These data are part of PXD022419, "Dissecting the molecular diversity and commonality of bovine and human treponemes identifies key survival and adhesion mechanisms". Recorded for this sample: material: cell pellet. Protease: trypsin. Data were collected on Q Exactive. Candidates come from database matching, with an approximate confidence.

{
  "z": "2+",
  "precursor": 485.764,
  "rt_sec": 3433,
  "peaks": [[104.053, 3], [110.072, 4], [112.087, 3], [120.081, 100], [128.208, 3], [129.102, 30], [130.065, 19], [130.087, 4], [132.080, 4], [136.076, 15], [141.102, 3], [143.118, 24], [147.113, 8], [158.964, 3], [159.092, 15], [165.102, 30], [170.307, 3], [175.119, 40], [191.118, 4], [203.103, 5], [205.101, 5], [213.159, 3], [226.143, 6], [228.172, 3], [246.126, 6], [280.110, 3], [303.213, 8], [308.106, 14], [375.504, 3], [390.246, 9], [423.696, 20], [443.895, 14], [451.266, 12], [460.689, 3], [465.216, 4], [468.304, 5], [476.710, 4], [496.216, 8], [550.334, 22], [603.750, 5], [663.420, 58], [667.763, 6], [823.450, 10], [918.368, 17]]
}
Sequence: FC(+57.02)LVYLR
Confidence: 99%
Modifications: carbamidomethylation on C2 | Chemical formula: C46H71N11O10S | Monoisotopic mass: 969.5106 Da | Bond coverage: 5 of 6 | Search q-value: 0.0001 | Stretches of unproven order: Y5-L6
Peak labels:
175.119  y1
451.266  y3
550.334  y4
663.420  y5
823.450  y6
308.106  b2
280.110  a2
213.159  LV internal
112.087  imm(R-NH3)
120.081  imm(F)
136.076  imm(Y)